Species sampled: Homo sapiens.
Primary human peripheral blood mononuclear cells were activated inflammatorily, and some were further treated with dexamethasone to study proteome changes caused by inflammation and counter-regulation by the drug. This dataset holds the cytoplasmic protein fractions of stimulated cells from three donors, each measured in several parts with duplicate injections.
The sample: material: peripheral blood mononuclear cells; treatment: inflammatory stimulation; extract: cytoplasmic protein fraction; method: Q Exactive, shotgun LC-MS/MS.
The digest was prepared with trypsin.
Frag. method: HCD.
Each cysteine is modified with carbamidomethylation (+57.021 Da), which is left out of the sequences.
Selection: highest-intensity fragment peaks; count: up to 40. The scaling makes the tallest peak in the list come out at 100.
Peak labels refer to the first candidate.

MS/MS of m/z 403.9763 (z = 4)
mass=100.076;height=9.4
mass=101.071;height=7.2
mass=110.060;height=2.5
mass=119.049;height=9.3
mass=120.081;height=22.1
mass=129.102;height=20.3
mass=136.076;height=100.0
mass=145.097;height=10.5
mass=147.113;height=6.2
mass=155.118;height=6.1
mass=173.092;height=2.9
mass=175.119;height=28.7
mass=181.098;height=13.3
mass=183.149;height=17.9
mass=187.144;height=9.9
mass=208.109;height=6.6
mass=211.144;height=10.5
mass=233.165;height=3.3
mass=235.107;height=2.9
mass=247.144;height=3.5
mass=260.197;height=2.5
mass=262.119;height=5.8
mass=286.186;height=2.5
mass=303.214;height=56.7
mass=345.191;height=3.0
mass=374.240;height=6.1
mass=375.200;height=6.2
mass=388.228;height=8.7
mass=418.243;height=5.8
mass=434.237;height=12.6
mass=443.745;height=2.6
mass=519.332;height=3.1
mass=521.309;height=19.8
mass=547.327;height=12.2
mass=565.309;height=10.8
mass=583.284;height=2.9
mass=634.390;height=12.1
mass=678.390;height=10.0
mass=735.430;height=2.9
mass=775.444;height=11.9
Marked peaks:
y1 +R	175.119
y2 +K	303.214
y3 +D	418.243
y4 +F	565.309
y5 +L	678.390
y6 +P	775.444
y6(2+)	388.228
b4	434.237
b5 +L	547.327
y2-NH3	286.186
y7-NH3(2+)	443.745
b3-H2O	345.191
a5	519.332
internal-PL-CO	183.149
internal-PL	211.144
internal-YA	235.107
immonium Q	101.071
immonium F	120.081
immonium Y	136.076
Proposed peptides:
1. KYAALYQPLFDKR | 99%
Formula: C77H117N19O19
Calculated monoisotopic mass: 1611.8773 Da
Explained intensity: 67%
Species: Homo sapiens
Residues whose order the peaks leave open: K1-A4, Y6-Q7